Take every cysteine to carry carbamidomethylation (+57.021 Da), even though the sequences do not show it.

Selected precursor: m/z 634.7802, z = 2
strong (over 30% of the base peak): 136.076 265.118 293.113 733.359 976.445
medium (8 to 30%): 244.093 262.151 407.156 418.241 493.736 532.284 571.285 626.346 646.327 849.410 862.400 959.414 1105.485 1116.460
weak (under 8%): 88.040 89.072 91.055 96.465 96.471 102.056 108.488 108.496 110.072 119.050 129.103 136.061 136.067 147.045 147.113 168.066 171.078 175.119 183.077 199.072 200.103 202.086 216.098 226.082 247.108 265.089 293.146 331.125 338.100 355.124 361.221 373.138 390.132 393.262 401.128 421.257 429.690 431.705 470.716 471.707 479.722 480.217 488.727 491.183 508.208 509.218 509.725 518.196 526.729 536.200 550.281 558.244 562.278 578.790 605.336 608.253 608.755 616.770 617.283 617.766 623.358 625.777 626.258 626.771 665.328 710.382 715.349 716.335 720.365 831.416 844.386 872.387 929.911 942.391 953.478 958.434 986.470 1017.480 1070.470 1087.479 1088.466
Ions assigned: 175.119 y1; 262.151 y2; 361.221 y3; 418.241 y4; 532.284 y5; 646.327 y6; 733.359 y7; 862.400 y8; 431.705 y8^2+; 976.445 y9; 488.727 y9^2+; 1105.485 y10; 293.113 b2; 407.156 b3; 536.200 b4; 715.349 y7-18; 716.335 y7-17; 844.386 y8-18; 958.434 y9-18; 959.414 y9-17; 479.722 y9-18^2+; 480.217 y9-17^2+; 1087.479 y10-18; 1088.466 y10-17; 390.132 b3-17; 265.118 a2; 508.208 a4; 625.777 p-18^2+; 216.098 int. EN-28; 226.082 int. EN-18; 244.093 int. EN; 331.125 int. NES; 355.124 int. ENE-18; 373.138 int. ENE; 102.056 E immonium; 136.076 Y immonium
First choice: YENESNNGVSR (99%)
Mods: none; Molecular formula: C50H77N17O22; Monoisotopic mass: 1267.5429 Da; Precursor error: +2.3 ppm; Share of listed intensity explained: 70%; Backbone bonds with an ion: 10 of 10; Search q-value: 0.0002; From protein: Ucr-1 (WBGene00111182, A0A2A6CQV5); Species: Pristionchus pacificus

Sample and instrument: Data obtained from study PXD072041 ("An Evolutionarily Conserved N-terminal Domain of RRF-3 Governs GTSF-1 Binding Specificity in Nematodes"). The study's record names Caenorhabditis briggsae and Pristionchus pacificus. Sample conditions: material: whole animals (gravid adults); genotype: wild type; treatment: IgG control (rabbit IgG); time: adult; extract: immunoprecipitation. Digestion of the proteins employed trypsin. Data were collected with HCD fragmentation on Q Exactive Plus.